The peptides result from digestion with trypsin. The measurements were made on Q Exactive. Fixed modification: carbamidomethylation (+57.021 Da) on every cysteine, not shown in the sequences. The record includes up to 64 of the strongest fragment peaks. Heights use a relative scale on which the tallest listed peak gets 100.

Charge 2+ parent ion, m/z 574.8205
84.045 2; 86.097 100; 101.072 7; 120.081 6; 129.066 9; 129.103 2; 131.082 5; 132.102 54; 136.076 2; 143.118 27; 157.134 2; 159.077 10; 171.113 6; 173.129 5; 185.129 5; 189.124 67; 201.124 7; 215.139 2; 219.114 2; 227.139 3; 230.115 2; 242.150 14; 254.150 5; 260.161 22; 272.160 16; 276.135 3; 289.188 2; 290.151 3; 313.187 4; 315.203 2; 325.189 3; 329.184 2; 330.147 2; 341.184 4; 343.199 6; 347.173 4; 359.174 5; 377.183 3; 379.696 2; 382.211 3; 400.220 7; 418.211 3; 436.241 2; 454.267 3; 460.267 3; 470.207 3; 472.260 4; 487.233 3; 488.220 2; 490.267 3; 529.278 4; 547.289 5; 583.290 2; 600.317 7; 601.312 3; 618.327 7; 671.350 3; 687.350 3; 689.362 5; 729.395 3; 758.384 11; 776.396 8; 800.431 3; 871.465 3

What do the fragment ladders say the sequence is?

A neutral mass of 1147.626 Da follows from the precursor at m/z 574.8205 with charge 2+.

Series: y; read from: C-terminus; start: water plus a proton (19.018):
y1 132.102: +113.084 = L/I
y2 189.124: +57.022 = G
y3 260.161: +71.037 = A
Mass difference, last y ion to MH+: 888.47 = a gap that this step does not resolve

The b ladder begins at 1.007 (a proton) and is read from the N-terminus:
b2 159.077: +158.070 = a gap that fits A + S, or G + T (order open)
b3 272.160: +113.083 = L/I
b4 400.220: +128.060 = Q
b5 547.289: +147.069 = F
b6 618.327: +71.038 = A
b7 689.362: +71.035 = A
b8 776.396: +87.034 = S

The complement of y 260.161 lies 113.08 from b 776.396: L/I

So far the sequence reads [gap 158.070]LQFAASLAGL, with masses in place of the unread parts. Mass does not tell L from I, so L stands for either.

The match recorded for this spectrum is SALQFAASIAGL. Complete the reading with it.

SA accounts for the 158.070 gap (calc. 158.069).
Whole peptide: calculated 1147.624 Da, measured 1147.626.

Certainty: 99%
Fragment ions: y1 +L = 132.10; y2 +G = 189.12; y3 +A = 260.16; b2 +SA = 159.08; b3 +L = 272.16; b4 +Q = 400.22; b5 +F = 547.29; b6 +A = 618.33; b7 +A = 689.36; b8 +S = 776.40; y2-H2O = 171.11; y3-H2O = 242.15; b3-H2O = 254.15; b4-H2O = 382.21; b5-H2O = 529.28; b6-H2O = 600.32; b7-H2O = 671.35; b8-H2O = 758.38; b9-H2O = 871.47; a2 = 131.08; internal-AG = 129.07; internal-AL-CO = 157.13; internal-SI-CO = 173.13; internal-AL = 185.13; internal-SI = 201.12; internal-FA = 219.11; internal-AAS = 230.12; internal-QF = 276.14; internal-FAA = 290.15; internal-ALQ = 313.19; internal-SIAG = 329.18; internal-AASI = 343.20; internal-QFA = 347.17; internal-FAAS = 377.18; internal-QFAA = 418.21; Q-NH3 immonium = 84.05; L/I immonium = 86.10; Q immonium = 101.07; F immonium = 120.08; b6-H2O M+1 = 601.31